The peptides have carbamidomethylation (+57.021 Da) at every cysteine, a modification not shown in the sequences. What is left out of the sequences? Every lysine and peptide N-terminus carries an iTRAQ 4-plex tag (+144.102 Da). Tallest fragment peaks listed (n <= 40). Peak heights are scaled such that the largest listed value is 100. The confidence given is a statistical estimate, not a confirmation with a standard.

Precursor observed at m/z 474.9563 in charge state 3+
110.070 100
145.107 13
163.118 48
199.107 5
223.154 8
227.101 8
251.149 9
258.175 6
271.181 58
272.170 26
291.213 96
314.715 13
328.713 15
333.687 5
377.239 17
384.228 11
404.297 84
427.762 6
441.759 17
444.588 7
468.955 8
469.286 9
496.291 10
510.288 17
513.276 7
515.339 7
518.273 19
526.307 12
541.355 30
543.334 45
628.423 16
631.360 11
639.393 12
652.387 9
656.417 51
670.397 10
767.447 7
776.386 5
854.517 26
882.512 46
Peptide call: RLELPEHLK
Reliability: 99%
Runners-up: none found
Formula: C59[13C]6H111N17[15N]2O16
Calculated monoisotopic mass: 1421.8598 Da
Precursor mass error: -8.9 ppm
Source protein: Riboflavin kinase (RFK, Q969G6)
Residues: 129-137
Species: Homo sapiens
Residues whose order the peaks leave open: R1-E3
Annotated peaks:
110.070 100 H immonium
145.107 13 tag ion
163.118 48 ?
199.107 5 internal-PE-CO
223.154 8 internal-HL-CO
227.101 8 internal-PE
251.149 9 internal-HL
258.175 6 ?
271.181 58 y_3++
272.170 26 b_3++
291.213 96 y_1+
314.715 13 ?
328.713 15 b_4++
333.687 5 ?
377.239 17 b_5++
384.228 11 y_5++
404.297 84 y_2+
427.762 6 ?
441.759 17 b_6++
444.588 7 ?
468.955 8 precursor-H2O+++
469.286 9 precursor-NH3+++
496.291 10 ?
510.288 17 b_7++
513.276 7 ?
515.339 7 a_3+
518.273 19 ?
526.307 12 b_3-NH3+
541.355 30 y_3+
543.334 45 b_3+
628.423 16 a_4+
631.360 11 ?
639.393 12 b_4-NH3+
652.387 9 y_4-H2O+
656.417 51 b_4+
670.397 10 y_4+
767.447 7 y_5+
776.386 5 ?
854.517 26 a_6+
882.512 46 b_6+

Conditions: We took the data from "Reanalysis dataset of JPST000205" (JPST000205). The sample originates from Homo sapiens. Sample details: strain: HCT116; material: cells; health: colorectal cancer; itraq mix: metastatic clone (116, 117) vs non-metastatic parent clone (114, 115). The enzyme used for digestion was trypsin. The spectra were recorded on LTQ Orbitrap Velos.